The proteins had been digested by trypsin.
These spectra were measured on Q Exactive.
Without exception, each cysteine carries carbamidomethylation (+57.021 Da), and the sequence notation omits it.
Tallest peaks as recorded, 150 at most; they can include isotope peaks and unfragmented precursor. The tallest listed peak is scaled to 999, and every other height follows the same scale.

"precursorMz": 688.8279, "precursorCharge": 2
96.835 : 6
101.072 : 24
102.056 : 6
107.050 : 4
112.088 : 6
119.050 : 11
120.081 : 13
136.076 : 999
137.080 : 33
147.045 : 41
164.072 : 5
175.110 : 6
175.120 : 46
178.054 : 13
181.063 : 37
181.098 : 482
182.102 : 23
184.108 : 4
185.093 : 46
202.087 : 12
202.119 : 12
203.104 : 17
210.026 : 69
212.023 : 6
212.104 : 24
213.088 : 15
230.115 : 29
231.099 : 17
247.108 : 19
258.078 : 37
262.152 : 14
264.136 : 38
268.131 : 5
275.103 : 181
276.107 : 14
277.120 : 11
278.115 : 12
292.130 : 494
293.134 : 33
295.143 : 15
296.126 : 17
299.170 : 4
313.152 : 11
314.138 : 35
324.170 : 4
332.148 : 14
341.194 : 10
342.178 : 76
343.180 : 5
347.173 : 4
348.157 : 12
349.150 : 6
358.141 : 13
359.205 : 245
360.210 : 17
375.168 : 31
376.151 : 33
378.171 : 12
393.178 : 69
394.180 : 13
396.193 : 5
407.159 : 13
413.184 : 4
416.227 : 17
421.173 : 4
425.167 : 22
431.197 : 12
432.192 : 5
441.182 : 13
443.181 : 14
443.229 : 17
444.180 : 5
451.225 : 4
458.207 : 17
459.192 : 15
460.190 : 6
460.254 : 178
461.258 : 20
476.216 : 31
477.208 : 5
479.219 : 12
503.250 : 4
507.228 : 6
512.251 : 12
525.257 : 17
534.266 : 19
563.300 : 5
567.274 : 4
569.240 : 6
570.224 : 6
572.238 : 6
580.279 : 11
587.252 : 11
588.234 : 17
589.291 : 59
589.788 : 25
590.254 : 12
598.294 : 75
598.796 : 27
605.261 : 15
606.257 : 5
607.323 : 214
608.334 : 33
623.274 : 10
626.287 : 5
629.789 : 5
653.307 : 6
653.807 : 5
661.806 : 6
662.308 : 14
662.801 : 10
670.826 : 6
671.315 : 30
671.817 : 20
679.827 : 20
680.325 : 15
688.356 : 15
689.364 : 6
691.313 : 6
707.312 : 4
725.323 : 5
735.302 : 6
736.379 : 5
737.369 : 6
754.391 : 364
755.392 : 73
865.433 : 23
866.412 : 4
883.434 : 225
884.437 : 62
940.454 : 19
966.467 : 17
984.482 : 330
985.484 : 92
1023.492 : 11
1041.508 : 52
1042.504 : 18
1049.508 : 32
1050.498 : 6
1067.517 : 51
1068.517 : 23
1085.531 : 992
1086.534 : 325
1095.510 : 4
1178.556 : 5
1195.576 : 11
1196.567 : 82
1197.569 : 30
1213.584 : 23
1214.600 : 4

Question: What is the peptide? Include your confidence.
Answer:
1. YQTTEFFTPSR [almost certain]

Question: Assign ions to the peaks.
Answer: 175.120 y1 | 262.152 y2 | 359.205 y3 | 460.254 y4 | 607.323 y5 | 754.391 y6 | 883.434 y7 | 984.482 y8 | 1085.531 y9 | 1213.584 y10 | 292.130 b2 | 393.178 b3 | 623.274 b5 | 341.194 y3-H2O | 342.178 y3-NH3 | 443.229 y4-NH3 | 736.379 y6-H2O | 737.369 y6-NH3 | 866.412 y7-NH3 | 966.467 y8-H2O | 1067.517 y9-H2O | 534.266 y9-H2O++ | 1195.576 y10-H2O | 1196.567 y10-NH3 | 598.294 y10-H2O++ | 275.103 b2-NH3 | 375.168 b3-H2O | 376.151 b3-NH3 | 476.216 b4-H2O | 605.261 b5-H2O | 264.136 a2 | 679.827 prec-H2O++ | 175.110 int(TT-CO) | 185.093 int(PS) | 202.119 int(QT-CO) | 203.104 int(TT) | 212.104 int(QT-H2O) | 213.088 int(TE-H2O) | 230.115 int(QT) | 231.099 int(TE) | 277.120 int(EF) | 295.143 int(FF) | 314.138 int(TTE-H2O) | 332.148 int(TTE) | 396.193 int(FFT) | 479.219 int(TTEF) | 101.072 immonium Q | 102.056 immonium E | 112.088 immonium R-NH3 | 120.081 immonium F | 136.076 immonium Y | 137.080 immonium Y isotope | 276.107 b2-NH3 isotope | 293.134 b2 isotope | 343.180 y3-NH3 isotope | 360.210 y3 isotope | 394.180 b3 isotope | 461.258 y4 isotope | 598.796 y10-H2O++ isotope | 680.325 prec-H2O++ isotope | 755.392 y6 isotope | 884.437 y7 isotope | 985.484 y8 isotope | 1068.517 y9-H2O isotope | 1086.534 y9 isotope | 1197.569 y10-NH3 isotope

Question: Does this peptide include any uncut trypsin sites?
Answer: No missed sites.

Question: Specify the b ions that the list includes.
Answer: b2, b3 and b5.